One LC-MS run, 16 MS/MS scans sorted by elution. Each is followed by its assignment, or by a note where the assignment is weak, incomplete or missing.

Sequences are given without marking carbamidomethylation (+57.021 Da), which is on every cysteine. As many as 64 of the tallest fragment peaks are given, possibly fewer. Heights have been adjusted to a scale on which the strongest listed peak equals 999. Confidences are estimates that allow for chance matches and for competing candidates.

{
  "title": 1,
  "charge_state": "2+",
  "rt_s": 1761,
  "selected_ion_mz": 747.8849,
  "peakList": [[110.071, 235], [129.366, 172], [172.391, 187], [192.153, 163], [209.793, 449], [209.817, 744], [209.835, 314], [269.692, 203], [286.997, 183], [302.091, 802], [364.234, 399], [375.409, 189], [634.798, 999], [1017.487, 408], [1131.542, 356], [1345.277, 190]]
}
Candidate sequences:
#1 IIHNANNQVVGCR	good, 90%
Calculated mass: 1493.7521 Da | Measured neutral mass: 1493.755 Da | Residues the ladder does not order: A5-R13
Ion assignments:
y9	1017.487
y10	1131.542
y11(2+)	634.798
b3	364.234
imm H	110.071

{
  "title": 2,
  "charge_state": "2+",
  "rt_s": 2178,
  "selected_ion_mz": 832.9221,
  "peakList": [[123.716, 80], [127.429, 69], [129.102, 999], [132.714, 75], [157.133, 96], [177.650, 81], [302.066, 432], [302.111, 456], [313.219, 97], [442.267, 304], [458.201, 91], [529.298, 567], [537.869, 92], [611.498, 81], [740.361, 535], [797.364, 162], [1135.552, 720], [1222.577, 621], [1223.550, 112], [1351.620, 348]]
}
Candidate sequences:
#1 AIKESPTAFNNQSTR picked at isotope +1	good, 90%
Calculated mass: 1662.8325 Da | Measured neutral mass: 1663.830 Da (M+1 peak) | Residues the ladder does not order: A1-I2, P6-R15
Ion assignments:
y10	1135.552
y11	1222.577
y12	1351.620
y13(2+)	740.361
b3	313.219
b4	442.267
b5	529.298
a2	157.133

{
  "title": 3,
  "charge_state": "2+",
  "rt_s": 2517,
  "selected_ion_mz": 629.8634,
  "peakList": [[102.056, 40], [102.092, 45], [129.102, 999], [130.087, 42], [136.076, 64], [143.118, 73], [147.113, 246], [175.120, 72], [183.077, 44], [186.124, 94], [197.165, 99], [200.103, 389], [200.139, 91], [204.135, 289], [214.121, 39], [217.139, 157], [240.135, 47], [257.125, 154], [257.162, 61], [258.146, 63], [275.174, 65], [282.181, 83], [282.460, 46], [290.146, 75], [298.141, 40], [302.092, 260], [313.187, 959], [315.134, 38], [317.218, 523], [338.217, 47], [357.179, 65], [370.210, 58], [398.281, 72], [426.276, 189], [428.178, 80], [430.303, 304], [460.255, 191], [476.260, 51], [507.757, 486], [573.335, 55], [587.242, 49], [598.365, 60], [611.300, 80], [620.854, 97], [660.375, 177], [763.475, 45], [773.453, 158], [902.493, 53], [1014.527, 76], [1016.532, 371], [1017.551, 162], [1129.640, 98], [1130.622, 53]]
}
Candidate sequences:
#1 KINELSIGQQK picked at isotope +1	firm, 99%
Calculated mass: 1256.7089 Da | Measured neutral mass: 1257.712 Da (M+1 peak) | Residues the ladder does not order: G8-Q9
Ion assignments:
y1	147.113
y2	275.174
y4	460.255
y5	573.335
y6	660.375
y7	773.453
y8	902.493
y9	1016.532
y10	1129.640
b5	598.365
y1-H2O	129.102
y1-NH3	130.087
y2-H2O	257.162
y2-NH3	258.146
b3-H2O	338.217
parent-NH3(2+)	620.854
internal-INE	357.179
imm E	102.056

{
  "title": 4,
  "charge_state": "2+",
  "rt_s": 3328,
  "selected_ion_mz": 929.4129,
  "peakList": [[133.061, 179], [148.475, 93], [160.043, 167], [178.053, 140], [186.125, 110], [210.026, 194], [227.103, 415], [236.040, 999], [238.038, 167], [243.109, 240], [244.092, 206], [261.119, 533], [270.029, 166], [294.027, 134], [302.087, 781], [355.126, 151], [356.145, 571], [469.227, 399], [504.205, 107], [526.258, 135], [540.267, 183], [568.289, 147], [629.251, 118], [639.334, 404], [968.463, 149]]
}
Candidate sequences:
#1 VAPEEIAEEQEQNEQN picked at isotope +1	good, 90%
Calculated mass: 1855.8072 Da | Measured neutral mass: 1856.811 Da (M+1 peak) | Residues the ladder does not order: V1-E5, A7-E9, Q10-Q12, N13-E14
Ion assignments:
y1	133.061
y2	261.119
y4	504.205
b5	526.258
b6	639.334
b9	968.463
y2-H2O	243.109
y2-NH3	244.092
internal-PEE	356.145
internal-PEEI	469.227
internal-PEEIA	540.267

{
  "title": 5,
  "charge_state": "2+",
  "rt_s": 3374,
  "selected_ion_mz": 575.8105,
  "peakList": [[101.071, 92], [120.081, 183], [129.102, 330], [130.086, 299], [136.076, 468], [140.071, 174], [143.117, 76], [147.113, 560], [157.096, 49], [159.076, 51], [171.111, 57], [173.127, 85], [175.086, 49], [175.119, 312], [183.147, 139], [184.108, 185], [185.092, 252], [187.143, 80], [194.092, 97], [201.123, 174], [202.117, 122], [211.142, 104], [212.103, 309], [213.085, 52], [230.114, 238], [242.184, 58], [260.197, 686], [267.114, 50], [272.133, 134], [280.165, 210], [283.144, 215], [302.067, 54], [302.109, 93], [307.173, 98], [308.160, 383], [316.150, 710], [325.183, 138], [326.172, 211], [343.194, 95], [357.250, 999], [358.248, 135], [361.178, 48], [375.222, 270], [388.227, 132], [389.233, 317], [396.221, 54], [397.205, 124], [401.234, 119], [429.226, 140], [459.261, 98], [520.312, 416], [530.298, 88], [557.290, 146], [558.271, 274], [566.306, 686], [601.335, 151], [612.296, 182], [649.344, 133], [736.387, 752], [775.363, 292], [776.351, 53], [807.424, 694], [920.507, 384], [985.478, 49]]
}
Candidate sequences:
#1 QTLASEYPIK picked at isotope +1	firm, 99%
Calculated mass: 1148.6077 Da | Measured neutral mass: 1149.606 Da (M+1 peak) | Residues the ladder does not order: Q1-T2
Ion assignments:
y1	147.113
y2	260.197
y3	357.250
y4	520.312
y5(2+)	325.183
y6	736.387
y7	807.424
y8	920.507
b2	230.114
b3	343.194
y1-H2O	129.102
y1-NH3	130.086
b2-H2O	212.103
b2-NH3	213.085
b3-NH3	326.172
b4-H2O	396.221
b4-NH3	397.205
b6-H2O	612.296
b7-H2O	775.363
b7-NH3	776.351
a1	101.071
a2	202.117
parent-H2O(2+)	566.306
internal-AS	159.076
internal-PI-CO	183.147
internal-PI	211.142
imm Y	136.076

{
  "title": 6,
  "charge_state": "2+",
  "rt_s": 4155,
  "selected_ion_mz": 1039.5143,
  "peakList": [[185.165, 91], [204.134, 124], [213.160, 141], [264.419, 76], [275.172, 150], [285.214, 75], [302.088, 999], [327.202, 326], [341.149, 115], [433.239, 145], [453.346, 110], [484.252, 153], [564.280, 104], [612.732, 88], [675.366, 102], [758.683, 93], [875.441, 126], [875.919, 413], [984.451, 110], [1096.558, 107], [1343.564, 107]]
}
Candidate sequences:
#1 VLNPEN(+0.98)QDTYQVELGTAGK picked at isotope +1	tentative, 50%
#2 VLNPENQDTYQVELGTAGK picked at isotope +2	speculative, 20%
#3 VLNPENQ(+0.98)DTYQVELGTAGK picked at isotope +1	speculative, 10%
#4 VLNPENQDTYQ(+0.98)VELGTAGK picked at isotope +1	speculative, 10%
The extra dalton could be deamidation or an isotope peak.
Measured neutral mass: 2077.014 Da (M+1 peak)
Ion assignments (best match):
y2	204.134
y3	275.172
y5	433.239
y7	675.366
y16(2+)	875.919
b2	213.160
b3	327.202
a2	185.165

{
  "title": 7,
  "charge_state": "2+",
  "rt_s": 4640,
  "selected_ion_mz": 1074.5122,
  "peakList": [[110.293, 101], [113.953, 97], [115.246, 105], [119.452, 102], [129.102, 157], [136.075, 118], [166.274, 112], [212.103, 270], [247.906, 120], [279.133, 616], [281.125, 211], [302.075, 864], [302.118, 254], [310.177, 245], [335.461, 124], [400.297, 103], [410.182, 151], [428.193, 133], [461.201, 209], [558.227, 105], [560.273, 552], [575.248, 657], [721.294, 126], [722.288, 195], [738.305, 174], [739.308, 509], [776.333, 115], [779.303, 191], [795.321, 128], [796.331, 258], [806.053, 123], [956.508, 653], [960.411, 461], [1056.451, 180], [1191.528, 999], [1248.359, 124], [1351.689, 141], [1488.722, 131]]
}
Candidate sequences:
#1 GRDYELVENDPSLVSYYK picked at isotope +1	tentative, 60%
Measured neutral mass: 2147.010 Da (M+1 peak)
Ion assignments:
y2	310.177
y4	560.273
y8	956.508
b10	1191.528
y1-H2O	129.102
imm Y	136.075

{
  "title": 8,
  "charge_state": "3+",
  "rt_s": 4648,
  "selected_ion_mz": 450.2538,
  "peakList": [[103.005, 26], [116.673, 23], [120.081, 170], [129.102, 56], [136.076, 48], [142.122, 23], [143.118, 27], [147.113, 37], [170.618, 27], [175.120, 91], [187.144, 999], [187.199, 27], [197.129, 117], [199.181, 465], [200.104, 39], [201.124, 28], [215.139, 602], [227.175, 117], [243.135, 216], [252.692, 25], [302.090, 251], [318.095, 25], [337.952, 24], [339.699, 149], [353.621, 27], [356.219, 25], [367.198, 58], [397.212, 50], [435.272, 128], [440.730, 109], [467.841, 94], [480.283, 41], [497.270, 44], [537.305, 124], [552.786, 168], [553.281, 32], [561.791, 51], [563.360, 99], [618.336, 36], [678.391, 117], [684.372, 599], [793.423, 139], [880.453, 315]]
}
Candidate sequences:
#1 LLEISN(+0.98)DKFIR	firm, 99%
Calculated mass: 1347.7398 Da | Measured neutral mass: 1347.740 Da | Residues the ladder does not order: F9-I10
Ion assignments:
y1	175.120
y3	435.272
y4	563.360
y5	678.391
y5(2+)	339.699
y6	793.423
y6(2+)	397.212
y7	880.453
y7(2+)	440.730
y8(2+)	497.270
y9(2+)	561.791
y10(2+)	618.336
b2	227.175
b3	356.219
y9-H2O(2+)	552.786
y9-NH3(2+)	553.281
a2	199.181
internal-SN(+0.98)D	318.095
imm F	120.081

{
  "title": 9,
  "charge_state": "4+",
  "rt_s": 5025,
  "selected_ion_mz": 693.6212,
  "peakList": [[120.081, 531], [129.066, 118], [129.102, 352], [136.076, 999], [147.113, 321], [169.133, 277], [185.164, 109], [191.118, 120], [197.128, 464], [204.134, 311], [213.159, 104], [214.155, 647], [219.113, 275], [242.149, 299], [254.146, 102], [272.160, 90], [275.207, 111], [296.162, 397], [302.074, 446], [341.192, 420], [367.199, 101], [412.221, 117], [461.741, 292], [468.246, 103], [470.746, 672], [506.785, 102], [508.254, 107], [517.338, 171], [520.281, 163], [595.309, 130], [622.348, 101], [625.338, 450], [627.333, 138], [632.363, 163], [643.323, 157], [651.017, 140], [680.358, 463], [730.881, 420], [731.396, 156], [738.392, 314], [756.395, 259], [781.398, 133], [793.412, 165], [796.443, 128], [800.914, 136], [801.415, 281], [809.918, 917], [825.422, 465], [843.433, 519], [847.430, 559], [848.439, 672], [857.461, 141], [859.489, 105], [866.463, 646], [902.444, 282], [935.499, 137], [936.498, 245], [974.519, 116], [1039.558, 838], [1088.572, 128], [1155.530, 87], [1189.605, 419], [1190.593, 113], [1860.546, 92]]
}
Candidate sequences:
#1 FALSHSISPVIGTTGLTNDQVDELKK picked at isotope +1	firm, 99%
Calculated mass: 2769.4549 Da | Measured neutral mass: 2770.456 Da (M+1 peak) | Residues the ladder does not order: F1-A2, L3-S6, G15-L16, Q20-V21, E23-L24
Ion assignments:
y1	147.113
y2	275.207
y4	517.338
y5	632.363
y7	859.489
y8	974.519
y9	1088.572
y10	1189.605
y10(2+)	595.309
y12(2+)	680.358
y13(2+)	730.881
y14(2+)	781.398
y15(2+)	809.918
y16(2+)	866.463
b2	219.113
b6	643.323
b7	756.395
b8	843.433
b9(2+)	470.746
b10	1039.558
b10(2+)	520.281
y1-H2O	129.102
y15-H2O(2+)	800.914
y15-NH3(2+)	801.415
y16-H2O(2+)	857.461
b7-H2O	738.392
b8-H2O	825.422
b9-H2O(2+)	461.741
a2	191.118
internal-PV-CO	169.133
internal-VI-CO	185.164
internal-PV	197.128
internal-VI	213.159
internal-ALS	272.160
imm F	120.081

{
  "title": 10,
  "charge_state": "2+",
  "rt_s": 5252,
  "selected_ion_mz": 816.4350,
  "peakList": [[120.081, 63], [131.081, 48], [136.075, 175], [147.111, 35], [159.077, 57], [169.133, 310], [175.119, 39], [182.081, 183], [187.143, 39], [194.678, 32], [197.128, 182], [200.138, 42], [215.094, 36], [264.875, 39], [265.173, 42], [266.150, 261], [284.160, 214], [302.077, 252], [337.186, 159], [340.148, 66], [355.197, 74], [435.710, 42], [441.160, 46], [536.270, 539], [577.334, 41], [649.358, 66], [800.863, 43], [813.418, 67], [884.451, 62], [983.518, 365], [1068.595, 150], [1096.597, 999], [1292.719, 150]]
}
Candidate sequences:
#1 AILRDEDAVLPVSAY	good, 90%
Calculated mass: 1630.8566 Da | Measured neutral mass: 1630.855 Da | Residues the ladder does not order: A1-D7, P11-V12, S13-A14
Ion assignments:
y1	182.081
y3	340.148
y5	536.270
y6	649.358
b7	813.418
b8	884.451
b9	983.518
b10	1096.597
b12	1292.719
internal-SA-CO	131.081
internal-SA	159.077
internal-PV-CO	169.133
internal-PV	197.128
internal-PVS-H2O	266.150
internal-PVS	284.160
internal-PVSA	355.197
imm Y	136.075

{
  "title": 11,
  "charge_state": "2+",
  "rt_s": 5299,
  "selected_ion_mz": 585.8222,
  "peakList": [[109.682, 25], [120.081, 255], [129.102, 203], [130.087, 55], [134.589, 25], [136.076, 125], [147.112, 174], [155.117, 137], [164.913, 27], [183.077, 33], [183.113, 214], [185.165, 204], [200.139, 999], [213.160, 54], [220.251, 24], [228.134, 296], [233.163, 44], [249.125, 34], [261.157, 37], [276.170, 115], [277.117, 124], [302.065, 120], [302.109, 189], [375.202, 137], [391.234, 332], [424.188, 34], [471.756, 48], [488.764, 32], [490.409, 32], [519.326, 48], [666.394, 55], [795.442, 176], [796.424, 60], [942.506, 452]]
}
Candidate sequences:
#1 NLFEFKPFK picked at isotope +1	firm, 99%
Calculated mass: 1168.6281 Da | Measured neutral mass: 1169.630 Da (M+1 peak) | Residues the ladder does not order: N1-L2, P7-F8
Ion assignments:
y1	147.112
y3	391.234
y4	519.326
y5	666.394
y6	795.442
y7	942.506
y7(2+)	471.756
b2	228.134
b3	375.202
y1-H2O	129.102
y1-NH3	130.087
y2-H2O	276.170
a2	200.139
internal-LF-CO	233.163
internal-FE-CO	249.125
internal-LF	261.157
internal-FE	277.117
internal-FEF	424.188
imm F	120.081

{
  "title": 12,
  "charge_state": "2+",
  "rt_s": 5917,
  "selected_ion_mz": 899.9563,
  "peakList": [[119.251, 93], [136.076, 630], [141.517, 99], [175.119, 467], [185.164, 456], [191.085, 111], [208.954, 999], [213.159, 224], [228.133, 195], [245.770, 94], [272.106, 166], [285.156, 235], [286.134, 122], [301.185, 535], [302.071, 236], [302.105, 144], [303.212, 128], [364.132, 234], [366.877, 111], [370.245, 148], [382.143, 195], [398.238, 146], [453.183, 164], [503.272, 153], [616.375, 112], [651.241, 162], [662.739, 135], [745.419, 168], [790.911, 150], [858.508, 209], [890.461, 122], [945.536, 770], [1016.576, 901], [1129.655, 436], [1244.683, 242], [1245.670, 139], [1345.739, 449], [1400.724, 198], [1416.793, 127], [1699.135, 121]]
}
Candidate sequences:
#1 MSYATDLASLEEAIKR picked at isotope +1	firm, 99%
Calculated mass: 1796.8978 Da | Measured neutral mass: 1797.898 Da (M+1 peak) | Residues the ladder does not order: M1-Y3, E12-I14
Ion assignments:
y1	175.119
y2	303.212
y5	616.375
y6	745.419
y7	858.508
y8	945.536
y9	1016.576
y10	1129.655
y11	1244.683
y12	1345.739
b3	382.143
b4	453.183
b3-H2O	364.132
b6-H2O	651.241
a2	191.085
parent-H2O(2+)	890.461
imm Y	136.076

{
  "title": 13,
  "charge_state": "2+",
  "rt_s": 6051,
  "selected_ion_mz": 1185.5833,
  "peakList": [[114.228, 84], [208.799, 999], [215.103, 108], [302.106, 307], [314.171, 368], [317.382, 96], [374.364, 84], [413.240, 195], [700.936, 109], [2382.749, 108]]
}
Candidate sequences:
#1 DVVVVGGGDSAIEESSYLSQMVK picked at isotope +1	tentative, 60%
Measured neutral mass: 2369.152 Da (M+1 peak)
Ion assignments:
b2	215.103
b3	314.171
b4	413.240

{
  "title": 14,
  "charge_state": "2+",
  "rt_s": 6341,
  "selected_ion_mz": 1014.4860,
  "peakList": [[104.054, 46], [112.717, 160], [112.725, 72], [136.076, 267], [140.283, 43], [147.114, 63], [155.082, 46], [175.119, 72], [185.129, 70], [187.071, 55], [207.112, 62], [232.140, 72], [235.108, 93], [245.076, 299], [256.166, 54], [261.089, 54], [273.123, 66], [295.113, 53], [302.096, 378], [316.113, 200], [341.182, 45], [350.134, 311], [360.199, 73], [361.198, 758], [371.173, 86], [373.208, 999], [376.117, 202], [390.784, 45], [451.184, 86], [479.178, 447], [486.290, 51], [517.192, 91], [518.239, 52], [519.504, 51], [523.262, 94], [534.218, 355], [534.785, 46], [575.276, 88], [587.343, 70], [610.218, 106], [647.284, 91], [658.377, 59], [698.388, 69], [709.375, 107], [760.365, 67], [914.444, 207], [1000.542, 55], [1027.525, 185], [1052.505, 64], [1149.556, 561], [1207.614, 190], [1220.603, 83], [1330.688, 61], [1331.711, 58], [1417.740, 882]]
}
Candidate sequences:
#1 YADEMPICFEIATIPEK picked at isotope +1	firm, 99%
Calculated mass: 2025.9428 Da | Measured neutral mass: 2026.957 Da (M+1 peak) | Residues the ladder does not order: Y1-A2, P6-I7, C8-I11, P15-E16
Ion assignments:
y1	147.114
y3	373.208
y4	486.290
y5	587.343
y6	658.377
y10	1207.614
y12	1417.740
y12(2+)	709.375
b2	235.108
b3	350.134
b4	479.178
b5	610.218
a2	207.112
a4	451.184
internal-IA	185.129
internal-AD	187.071
internal-DE	245.076
internal-EM	261.089
internal-ADE	316.113
internal-PIC	371.173
internal-DEM	376.117
internal-PICFE	647.284
internal-PICFEI	760.365
imm M	104.054
imm Y	136.076

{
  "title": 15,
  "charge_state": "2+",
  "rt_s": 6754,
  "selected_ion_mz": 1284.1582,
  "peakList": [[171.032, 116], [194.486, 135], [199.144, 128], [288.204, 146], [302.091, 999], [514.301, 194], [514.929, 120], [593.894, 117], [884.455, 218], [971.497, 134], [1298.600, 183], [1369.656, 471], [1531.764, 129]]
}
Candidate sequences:
#1 VVLTDLDNTLIAWNNPDGTPELR picked at isotope +1	fair, 80%
#2 VVLTDLDN(+0.98)TLIAWNNPDGTPELR	speculative, 5%
The extra dalton could be deamidation or an isotope peak.
Measured neutral mass: 2566.302 Da (M+1 peak)
Ion assignments (best match):
y2	288.204
y4	514.301
y8	884.455
y11	1298.600
y12	1369.656
b2	199.144
b9	971.497

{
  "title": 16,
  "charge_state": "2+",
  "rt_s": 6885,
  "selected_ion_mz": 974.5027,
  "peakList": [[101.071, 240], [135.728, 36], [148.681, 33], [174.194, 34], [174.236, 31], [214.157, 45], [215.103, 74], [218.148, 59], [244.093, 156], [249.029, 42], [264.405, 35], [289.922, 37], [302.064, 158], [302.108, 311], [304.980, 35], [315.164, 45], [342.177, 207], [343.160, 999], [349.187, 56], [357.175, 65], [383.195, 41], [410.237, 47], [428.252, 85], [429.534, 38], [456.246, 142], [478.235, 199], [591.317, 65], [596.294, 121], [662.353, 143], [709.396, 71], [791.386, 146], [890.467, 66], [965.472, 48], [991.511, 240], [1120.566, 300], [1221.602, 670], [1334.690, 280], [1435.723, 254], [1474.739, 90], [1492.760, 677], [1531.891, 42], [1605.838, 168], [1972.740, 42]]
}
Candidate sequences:
#1 VN(+0.98)QIGTLTETVEAIEMAK	good, 95%
Calculated mass: 1946.9871 Da | Measured neutral mass: 1946.991 Da | Residues the ladder does not order: V1-N2, A17-K18
Ion assignments:
y2	218.148
y3	349.187
y4	478.235
y5	591.317
y6	662.353
y7	791.386
y8	890.467
y9	991.511
y10	1120.566
y11	1221.602
y12	1334.690
y13	1435.723
y14	1492.760
y15	1605.838
b2	215.103
b3	343.160
b4	456.246
y14-H2O	1474.739
b6-H2O	596.294
b7-H2O	709.396
a3	315.164
a4	428.252
internal-N(+0.98)Q	244.093
internal-N(+0.98)QI	357.175
imm Q	101.071

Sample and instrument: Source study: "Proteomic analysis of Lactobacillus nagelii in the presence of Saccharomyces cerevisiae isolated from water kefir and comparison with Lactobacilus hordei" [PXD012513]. Sample conditions: organism: Liquorilactobacillus hordei; strain: TMW 1.1822; material: whole culture cells; treatment: none (single culture); time: 10 hour; medium: water kefir medium. The protease here was trypsin. Peptides were fragmented with HCD and the spectra were recorded on Q Exactive HF.